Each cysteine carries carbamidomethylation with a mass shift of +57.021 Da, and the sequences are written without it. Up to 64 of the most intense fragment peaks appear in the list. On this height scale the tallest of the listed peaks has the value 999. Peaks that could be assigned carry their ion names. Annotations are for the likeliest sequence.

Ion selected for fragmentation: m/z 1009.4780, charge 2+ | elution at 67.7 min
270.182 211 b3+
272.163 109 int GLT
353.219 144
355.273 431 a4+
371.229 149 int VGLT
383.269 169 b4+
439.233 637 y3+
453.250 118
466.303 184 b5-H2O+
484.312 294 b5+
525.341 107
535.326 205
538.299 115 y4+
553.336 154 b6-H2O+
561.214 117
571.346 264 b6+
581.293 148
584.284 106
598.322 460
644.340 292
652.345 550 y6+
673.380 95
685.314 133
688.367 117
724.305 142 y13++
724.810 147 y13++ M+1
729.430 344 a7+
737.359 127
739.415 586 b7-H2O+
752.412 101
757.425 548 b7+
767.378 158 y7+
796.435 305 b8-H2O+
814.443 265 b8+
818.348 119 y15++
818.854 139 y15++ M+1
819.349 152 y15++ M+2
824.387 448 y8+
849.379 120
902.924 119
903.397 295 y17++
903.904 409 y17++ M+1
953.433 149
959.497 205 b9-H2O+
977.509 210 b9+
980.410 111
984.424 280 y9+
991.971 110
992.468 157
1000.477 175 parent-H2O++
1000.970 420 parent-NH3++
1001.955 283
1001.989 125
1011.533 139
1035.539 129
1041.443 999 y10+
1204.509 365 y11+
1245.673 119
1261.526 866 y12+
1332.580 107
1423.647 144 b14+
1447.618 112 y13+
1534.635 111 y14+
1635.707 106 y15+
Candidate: LVGLTSWGYGCGDGGVYTR, tentative; IVGLTSWGYGCGDGGVYTR, tentative
These differ only by I and L, which have the same mass.
Precursor neutral mass: 2016.941 Da

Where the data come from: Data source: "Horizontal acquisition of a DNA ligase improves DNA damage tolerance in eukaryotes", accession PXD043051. The sample under study is from Adineta vaga. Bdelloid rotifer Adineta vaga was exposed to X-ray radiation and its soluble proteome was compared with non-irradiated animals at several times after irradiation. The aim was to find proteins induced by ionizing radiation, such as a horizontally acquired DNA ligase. Sample conditions: material: whole animal soluble protein extract. Proteins were proteolysed with trypsin. The mass spectrometer used for acquisition was timsTOF Pro.